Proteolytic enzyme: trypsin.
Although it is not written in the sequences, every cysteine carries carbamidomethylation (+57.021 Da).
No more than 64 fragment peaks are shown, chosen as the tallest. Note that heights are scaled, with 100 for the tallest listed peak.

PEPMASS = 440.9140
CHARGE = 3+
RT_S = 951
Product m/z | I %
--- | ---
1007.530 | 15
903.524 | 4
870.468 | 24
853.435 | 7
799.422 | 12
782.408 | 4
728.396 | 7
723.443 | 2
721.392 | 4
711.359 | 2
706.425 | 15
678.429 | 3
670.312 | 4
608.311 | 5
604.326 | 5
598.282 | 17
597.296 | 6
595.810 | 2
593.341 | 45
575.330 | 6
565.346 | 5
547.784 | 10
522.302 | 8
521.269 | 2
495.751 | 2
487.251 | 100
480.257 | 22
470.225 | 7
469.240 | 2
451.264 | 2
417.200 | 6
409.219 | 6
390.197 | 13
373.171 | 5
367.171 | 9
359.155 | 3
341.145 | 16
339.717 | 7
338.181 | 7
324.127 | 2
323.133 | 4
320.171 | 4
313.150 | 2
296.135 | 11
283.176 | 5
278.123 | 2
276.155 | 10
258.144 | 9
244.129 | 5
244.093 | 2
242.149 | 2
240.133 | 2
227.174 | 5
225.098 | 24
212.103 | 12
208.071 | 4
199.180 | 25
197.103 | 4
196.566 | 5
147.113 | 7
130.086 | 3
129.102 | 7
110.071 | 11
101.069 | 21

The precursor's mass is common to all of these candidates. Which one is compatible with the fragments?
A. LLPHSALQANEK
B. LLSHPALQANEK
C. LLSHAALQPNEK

Candidate C: LLSHAALQPNEK. Counting the matched b and y ions gives 6 for A, 9 for B and 16 for C.

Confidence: high, 99%
Peak labels: 147.113 = y1 | 276.155 = y2 | 390.197 = y3 | 487.251 = y4 | 244.129 = y4++ | 728.396 = y6 | 799.422 = y7 | 870.468 = y8 | 1007.530 = y9 | 547.784 = y10++ | 604.326 = y11++ | 227.174 = b2 | 451.264 = b4 | 522.302 = b5 | 593.341 = b6 | 706.425 = b7 | 129.102 = y1-H2O | 130.086 = y1-NH3 | 258.144 = y2-H2O | 373.171 = y3-NH3 | 469.240 = y4-H2O | 470.225 = y4-NH3 | 597.296 = y5-H2O | 598.282 = y5-NH3 | 711.359 = y6-NH3 | 782.408 = y7-NH3 | 853.435 = y8-NH3 | 495.751 = y9-NH3++ | 595.810 = y11-NH3++ | 575.330 = b6-H2O | 199.180 = a2 | 565.346 = a6 | 678.429 = a7 | 197.103 = int SH-CO | 212.103 = int PN | 225.098 = int SH | 242.149 = int LQ | 244.093 = int NE | 278.123 = int SHA-H2O | 296.135 = int SHA | 320.171 = int LSH-H2O | 323.133 = int PNE-H2O | 338.181 = int LSH | 341.145 = int PNE | 367.171 = int SHAA | 409.219 = int LSHA | 110.071 = Imm-H